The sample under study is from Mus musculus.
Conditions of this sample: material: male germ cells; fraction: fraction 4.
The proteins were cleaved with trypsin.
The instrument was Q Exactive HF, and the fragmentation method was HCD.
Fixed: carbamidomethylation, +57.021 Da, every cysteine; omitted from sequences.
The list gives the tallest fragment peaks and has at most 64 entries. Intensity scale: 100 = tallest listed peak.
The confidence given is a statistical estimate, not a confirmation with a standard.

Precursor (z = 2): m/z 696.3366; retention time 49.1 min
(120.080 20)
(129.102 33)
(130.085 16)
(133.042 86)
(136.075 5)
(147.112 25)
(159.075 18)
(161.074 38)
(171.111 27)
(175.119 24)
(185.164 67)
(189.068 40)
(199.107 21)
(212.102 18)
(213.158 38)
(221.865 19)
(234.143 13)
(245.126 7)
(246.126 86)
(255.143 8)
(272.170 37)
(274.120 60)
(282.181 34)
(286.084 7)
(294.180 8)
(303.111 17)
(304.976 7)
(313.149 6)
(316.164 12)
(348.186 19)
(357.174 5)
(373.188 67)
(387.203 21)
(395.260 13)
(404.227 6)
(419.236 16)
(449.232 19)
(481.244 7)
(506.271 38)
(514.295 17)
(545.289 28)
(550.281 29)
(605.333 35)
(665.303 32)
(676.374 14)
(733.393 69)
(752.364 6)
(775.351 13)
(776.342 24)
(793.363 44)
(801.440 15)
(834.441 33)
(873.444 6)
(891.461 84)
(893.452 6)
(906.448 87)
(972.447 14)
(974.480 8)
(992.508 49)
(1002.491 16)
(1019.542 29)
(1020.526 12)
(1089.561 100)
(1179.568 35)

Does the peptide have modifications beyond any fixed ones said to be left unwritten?
No reportable modification.

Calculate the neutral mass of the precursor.
1390.659 Da, obtained as 2 × (m/z − 1.00728).

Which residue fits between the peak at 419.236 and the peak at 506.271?
The gap is 87.035, which matches serine (S), residue mass 87.032.

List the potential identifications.
- GMNPTGTGAVSFPR - 99%

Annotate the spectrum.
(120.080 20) immonium F
(129.102 33) none
(130.085 16) none
(133.042 86) none
(136.075 5) none
(147.112 25) none
(159.075 18) none
(161.074 38) a(2)
(171.111 27) none
(175.119 24) y(1)
(185.164 67) none
(189.068 40) b(2)
(199.107 21) none
(212.102 18) none
(213.158 38) none
(221.865 19) none
(234.143 13) none
(245.126 7) none
(246.126 86) none
(255.143 8) y(2)-NH3
(272.170 37) y(2)
(274.120 60) none
(282.181 34) none
(286.084 7) b(3)-NH3
(294.180 8) none
(303.111 17) b(3)
(304.976 7) none
(313.149 6) internal-NPT
(316.164 12) none
(348.186 19) none
(357.174 5) internal-PTGT
(373.188 67) none
(387.203 21) none
(395.260 13) none
(404.227 6) none
(419.236 16) y(3)
(449.232 19) none
(481.244 7) none
(506.271 38) y(4)
(514.295 17) none
(545.289 28) y(11) 2+
(550.281 29) none
(605.333 35) y(5)
(665.303 32) none
(676.374 14) y(6)
(733.393 69) y(7)
(752.364 6) none
(775.351 13) none
(776.342 24) none
(793.363 44) none
(801.440 15) none
(834.441 33) y(8)
(873.444 6) y(9)-H2O
(891.461 84) y(9)
(893.452 6) none
(906.448 87) none
(972.447 14) none
(974.480 8) none
(992.508 49) y(10)
(1002.491 16) none
(1019.542 29) none
(1020.526 12) none
(1089.561 100) y(11)
(1179.568 35) none

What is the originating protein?
Decreased expression in renal and prostate cancer protein (Derpc, P0CG14), residues 95 to 108.